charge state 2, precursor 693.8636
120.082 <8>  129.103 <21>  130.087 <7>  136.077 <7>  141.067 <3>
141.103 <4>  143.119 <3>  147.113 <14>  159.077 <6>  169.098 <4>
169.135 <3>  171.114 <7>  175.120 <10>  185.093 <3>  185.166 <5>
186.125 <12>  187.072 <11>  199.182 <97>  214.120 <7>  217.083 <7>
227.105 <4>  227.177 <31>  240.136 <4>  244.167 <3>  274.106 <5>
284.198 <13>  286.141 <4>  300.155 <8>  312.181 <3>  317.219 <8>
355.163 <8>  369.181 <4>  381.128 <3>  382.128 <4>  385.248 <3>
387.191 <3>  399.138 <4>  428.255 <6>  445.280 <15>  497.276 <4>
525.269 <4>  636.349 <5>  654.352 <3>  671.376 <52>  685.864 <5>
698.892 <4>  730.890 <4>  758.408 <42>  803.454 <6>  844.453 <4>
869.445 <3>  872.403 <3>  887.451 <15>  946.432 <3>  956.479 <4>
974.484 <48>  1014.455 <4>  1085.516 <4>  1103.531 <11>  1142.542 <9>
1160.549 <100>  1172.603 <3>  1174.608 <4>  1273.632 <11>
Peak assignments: 147.113 -> y1 | 317.219 -> y3 | 445.280 -> y4 | 671.376 -> y6 | 758.408 -> y7 | 887.451 -> y8 | 974.484 -> y9 | 1103.531 -> y10 | 1160.549 -> y11 | 1273.632 -> y12 | 227.177 -> b2 | 284.198 -> b3 | 129.103 -> y1-H2O | 130.087 -> y1-NH3 | 428.255 -> y4-NH3 | 654.352 -> y6-NH3 | 869.445 -> y8-H2O | 956.479 -> y9-H2O | 1085.516 -> y10-H2O | 1142.542 -> y11-H2O | 199.182 -> a2 | 143.119 -> int(LG-CO) | 159.077 -> int(GE-CO) | 171.114 -> int(LG) | 185.093 -> int(SP) | 187.072 -> int(GE) | 217.083 -> int(ES) | 227.105 -> int(PE) | 274.106 -> int(GES) | 300.155 -> int(LGE) | 355.163 -> int(PEQ) | 387.191 -> int(LGES) | 525.269 -> int(PEQGL)
Top candidate: ILGESESPEQGLK
Posterior probability: 99%
Modifications: none
Calculated mass: 1385.7038 Da
Mass error: +6.4 ppm
Cleavages seen: 10 of 12
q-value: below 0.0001
Measured neutral mass: 1385.713 Da
Order taken from the database: P8-E9, G11-L12

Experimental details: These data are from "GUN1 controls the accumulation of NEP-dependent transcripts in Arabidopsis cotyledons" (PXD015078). The sample was sourced from Arabidopsis thaliana. Sample details: strain: Col-0; genotype: wild type; material: seedlings (cotyledons); treatment: lincomycin; time: 6 days after sowing; extract: soluble protein fraction. Protein cleavage by trypsin. For these measurements the instrument was Q Exactive.